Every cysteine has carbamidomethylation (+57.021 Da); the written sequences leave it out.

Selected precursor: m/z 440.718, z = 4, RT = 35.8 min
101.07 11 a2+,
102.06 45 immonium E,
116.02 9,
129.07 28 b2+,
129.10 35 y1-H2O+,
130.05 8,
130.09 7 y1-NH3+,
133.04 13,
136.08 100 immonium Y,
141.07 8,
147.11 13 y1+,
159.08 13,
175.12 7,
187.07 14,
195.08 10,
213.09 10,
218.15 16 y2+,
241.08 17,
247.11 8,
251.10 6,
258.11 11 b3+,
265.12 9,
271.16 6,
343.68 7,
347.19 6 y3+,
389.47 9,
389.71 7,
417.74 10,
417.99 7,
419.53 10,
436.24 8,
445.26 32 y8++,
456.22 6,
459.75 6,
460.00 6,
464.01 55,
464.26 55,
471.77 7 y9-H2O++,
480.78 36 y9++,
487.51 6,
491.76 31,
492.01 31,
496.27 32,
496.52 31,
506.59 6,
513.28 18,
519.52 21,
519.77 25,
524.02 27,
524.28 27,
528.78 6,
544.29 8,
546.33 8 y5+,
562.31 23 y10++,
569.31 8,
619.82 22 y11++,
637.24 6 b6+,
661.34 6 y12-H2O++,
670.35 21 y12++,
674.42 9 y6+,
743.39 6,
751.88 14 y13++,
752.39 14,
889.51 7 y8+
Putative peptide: AGEYTDYASQKAKEAK (near certain)
PTMs: none
Precursor neutral mass: 1758.843 Da
Stretches of unproven order: A1-G2, S9-Q10, A12-K13

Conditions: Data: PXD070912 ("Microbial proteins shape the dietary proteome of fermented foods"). Bead-beating lysis in 5% SDS, S-Trap digestion with trypsin, 1 µg peptides on 75 cm PepMap C18 nanoLC, 140 min gradient, Orbitrap Exploris 480 DDA top-15. Conditions of this sample: material: tempeh; extract: SDS lysate, S-Trap tryptic peptides. The proteins were cleaved with trypsin. MS2 spectra: HCD, acquired on Orbitrap Exploris 480.